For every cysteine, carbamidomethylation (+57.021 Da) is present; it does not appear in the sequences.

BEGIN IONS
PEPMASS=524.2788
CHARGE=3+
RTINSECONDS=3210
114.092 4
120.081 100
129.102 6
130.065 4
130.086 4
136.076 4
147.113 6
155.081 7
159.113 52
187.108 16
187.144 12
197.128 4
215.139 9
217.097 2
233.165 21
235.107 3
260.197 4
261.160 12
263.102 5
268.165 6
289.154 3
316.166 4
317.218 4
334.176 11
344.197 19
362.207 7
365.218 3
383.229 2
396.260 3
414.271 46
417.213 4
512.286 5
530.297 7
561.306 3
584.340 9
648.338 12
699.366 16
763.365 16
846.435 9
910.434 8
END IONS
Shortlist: {"SVFLTLFDSM[Oxidation]PGLK": "secure, 99%"}
Mods: oxidation on M10
Elemental formula: C73H115N15O21S
Precursor mass error: +2.1 ppm
Matched intensity: 93%
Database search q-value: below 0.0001
Taxon: Aliivibrio salmonicida
Residues whose order the peaks leave open: S1-V2, L4-L6
Fragment ions: 120.081 immonium F; 129.102 y1-H2O; 130.086 y1-NH3; 147.113 y1; 155.081 PG internal; 159.113 y3^2; 187.108 b2; 187.144 LT-CO internal; 197.128 LT-H2O internal; 215.139 LT internal; 233.165 FL-CO internal; 235.107 FD-CO internal; 260.197 y2; 261.160 FL internal; 263.102 FD internal; 268.165 PGL internal; 316.166 b3-H2O; 317.218 y3; 334.176 b3; 344.197 FLT-H2O internal; 362.207 FLT internal; 396.260 y4-H2O; 414.271 y4; 530.297 b5-H2O; 561.306 y5; 584.340 y6-CH4SO; 648.338 y6; 699.366 y7-CH4SO; 763.365 y7; 846.435 y8-CH4SO; 910.434 y8

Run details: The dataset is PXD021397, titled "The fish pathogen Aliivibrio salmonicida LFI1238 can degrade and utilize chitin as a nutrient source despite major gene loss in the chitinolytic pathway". The sample originates from Aliivibrio salmonicida LFI1238. Conditions of this sample: strain: LFI1238; medium: minimal medium with 1% beta-chitin as sole carbon source; time: mid-exponential phase. The digesting enzyme was trypsin. Spectra were recorded on Q Exactive using HCD fragmentation.